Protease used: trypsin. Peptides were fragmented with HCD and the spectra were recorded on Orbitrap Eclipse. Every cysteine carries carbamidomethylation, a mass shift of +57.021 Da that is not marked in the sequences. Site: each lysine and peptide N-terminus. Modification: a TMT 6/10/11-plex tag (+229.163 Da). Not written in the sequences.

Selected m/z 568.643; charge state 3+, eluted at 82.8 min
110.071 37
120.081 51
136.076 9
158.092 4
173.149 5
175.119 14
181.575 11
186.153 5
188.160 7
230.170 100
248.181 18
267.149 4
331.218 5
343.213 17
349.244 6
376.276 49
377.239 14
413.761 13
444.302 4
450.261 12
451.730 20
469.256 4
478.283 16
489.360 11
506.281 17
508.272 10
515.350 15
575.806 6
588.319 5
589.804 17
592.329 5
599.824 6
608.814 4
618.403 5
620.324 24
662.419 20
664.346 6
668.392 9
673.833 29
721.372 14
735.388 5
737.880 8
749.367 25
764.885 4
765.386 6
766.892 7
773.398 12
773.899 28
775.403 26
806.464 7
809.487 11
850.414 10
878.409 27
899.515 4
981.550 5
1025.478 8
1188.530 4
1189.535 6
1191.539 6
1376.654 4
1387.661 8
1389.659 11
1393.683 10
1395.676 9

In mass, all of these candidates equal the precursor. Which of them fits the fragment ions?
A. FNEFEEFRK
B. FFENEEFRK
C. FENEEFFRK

(C)

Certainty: almost certain
Fragment matches:
120.081,imm F
230.170,whole tag
349.244,a(1)+
376.276,y(1)+
377.239,b(1)+
413.761,y(4)++
478.283,y(5)++
506.281,b(2)+
515.350,y(2)-NH3+
592.329,a(3)+
599.824,y(7)++
620.324,b(3)+
662.419,y(3)-NH3+
664.346,y(8)++
721.372,a(4)+
749.367,b(4)+
809.487,y(4)-NH3+
850.414,a(5)+
878.409,b(5)+
1025.478,b(6)+